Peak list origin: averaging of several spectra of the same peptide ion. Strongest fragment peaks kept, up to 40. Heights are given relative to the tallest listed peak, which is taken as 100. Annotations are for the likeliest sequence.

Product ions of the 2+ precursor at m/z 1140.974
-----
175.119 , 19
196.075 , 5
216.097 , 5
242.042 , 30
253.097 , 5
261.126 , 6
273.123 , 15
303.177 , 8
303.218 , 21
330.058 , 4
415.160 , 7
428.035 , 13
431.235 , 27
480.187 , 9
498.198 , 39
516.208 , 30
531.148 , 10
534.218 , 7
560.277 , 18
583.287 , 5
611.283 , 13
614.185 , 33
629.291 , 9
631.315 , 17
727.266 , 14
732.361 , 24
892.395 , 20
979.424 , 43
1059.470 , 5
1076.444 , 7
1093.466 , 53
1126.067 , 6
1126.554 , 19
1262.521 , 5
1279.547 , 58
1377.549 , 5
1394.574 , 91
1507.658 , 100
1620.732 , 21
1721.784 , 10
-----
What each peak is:
* 175.119 = y1+ +R
* 303.177 = y2+ +Q
* 431.235 = y3+ +Q
* 560.277 = y4+ +E
* 631.315 = y5+ +A
* 732.361 = y6+ +T
* 892.395 = y7+ +C(+57.02)
* 979.424 = y8+ +S
* 1093.466 = y9+ +N
* 1279.547 = y10+ +W
* 1394.574 = y11+ +D
* 1507.658 = y12+ +I
* 1620.732 = y13+ +I
* 1721.784 = y14+ +T
* 1076.444 = y9-NH3+
* 1262.521 = y10-NH3+
* 1377.549 = y11-NH3+
* 216.097 = internal NT
Proposed peptides: {"MS(+79.97)FNTIIDWNSC(+57.02)TAEQQR": 0.55, "MSFNT(+79.97)IIDWNSC(+57.02)TAEQQR": 0.40}
Organism: Escherichia coli

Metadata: Taxon: Escherichia coli. Frag. method: HCD.